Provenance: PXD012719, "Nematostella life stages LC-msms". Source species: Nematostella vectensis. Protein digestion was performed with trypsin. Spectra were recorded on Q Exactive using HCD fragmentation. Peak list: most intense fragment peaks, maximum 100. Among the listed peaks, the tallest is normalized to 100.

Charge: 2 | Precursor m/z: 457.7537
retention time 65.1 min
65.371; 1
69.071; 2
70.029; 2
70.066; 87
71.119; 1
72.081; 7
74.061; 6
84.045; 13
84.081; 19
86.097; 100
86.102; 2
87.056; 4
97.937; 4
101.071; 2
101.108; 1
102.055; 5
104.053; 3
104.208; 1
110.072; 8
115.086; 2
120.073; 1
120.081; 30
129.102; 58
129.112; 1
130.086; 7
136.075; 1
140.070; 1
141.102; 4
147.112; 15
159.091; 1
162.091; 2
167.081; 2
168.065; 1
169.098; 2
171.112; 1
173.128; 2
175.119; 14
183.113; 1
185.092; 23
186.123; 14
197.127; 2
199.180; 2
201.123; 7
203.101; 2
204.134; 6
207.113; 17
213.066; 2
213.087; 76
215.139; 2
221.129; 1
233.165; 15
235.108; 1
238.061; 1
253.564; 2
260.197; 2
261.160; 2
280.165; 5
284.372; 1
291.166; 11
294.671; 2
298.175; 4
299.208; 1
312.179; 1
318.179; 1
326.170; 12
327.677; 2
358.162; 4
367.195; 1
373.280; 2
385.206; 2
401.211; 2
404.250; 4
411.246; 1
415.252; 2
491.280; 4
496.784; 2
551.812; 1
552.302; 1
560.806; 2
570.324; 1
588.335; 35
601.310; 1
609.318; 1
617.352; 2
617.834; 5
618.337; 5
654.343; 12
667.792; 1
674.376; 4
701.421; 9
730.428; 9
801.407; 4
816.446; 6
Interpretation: PDLPSLSGK selected as M+1
Certainty: very likely, 90%
Alternative assignments: IFGWVHR - long shot, 5%
The fragments do not clearly separate these candidates.
Modified residues: none
Elemental formula: C40H68N10O14
Theoretical neutral mass: 912.4916 Da
Intensity explained: 67%
Bond coverage: 8 of 8
Neutral mass: 913.493 Da (M+1 peak)
Fragment matches under the best match:
P immonium: 70.066
K-NH3 immonium: 84.081
L/I immonium: 86.097
K immonium: 101.108
y1-H2O: 129.102
y1-NH3: 130.086
y1: 147.112
int SL-CO: 173.128
int SL-H2O: 183.113
a2: 185.092
y2-H2O: 186.123
int SL: 201.123
y2: 204.134
b2: 213.087
y3: 291.166
y6 2+: 294.671
a3: 298.175
b3: 326.170
int PSLS: 385.206
y4: 404.250
y5: 491.280
y6-H2O: 570.324
y6: 588.335
y7: 701.421
y8: 816.446